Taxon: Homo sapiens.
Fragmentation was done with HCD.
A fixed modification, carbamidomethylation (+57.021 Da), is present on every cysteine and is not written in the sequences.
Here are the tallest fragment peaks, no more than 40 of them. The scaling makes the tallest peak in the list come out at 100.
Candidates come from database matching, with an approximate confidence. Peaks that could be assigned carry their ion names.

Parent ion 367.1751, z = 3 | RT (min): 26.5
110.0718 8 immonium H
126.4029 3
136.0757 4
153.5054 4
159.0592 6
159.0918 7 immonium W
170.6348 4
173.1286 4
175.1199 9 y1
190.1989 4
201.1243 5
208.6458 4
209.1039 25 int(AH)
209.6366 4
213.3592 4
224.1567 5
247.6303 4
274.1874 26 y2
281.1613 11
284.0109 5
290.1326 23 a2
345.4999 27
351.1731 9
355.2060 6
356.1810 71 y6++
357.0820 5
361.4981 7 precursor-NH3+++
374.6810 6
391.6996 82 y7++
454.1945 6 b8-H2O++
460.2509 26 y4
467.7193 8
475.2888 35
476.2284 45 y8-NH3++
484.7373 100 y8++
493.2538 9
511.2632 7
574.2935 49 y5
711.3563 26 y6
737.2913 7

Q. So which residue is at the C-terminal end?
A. R, that is, arginine.

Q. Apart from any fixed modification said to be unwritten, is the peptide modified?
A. No, none to report.

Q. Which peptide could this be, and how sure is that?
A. MWAHNGEVR
ID confidence: 99%
Runners-up: none in contention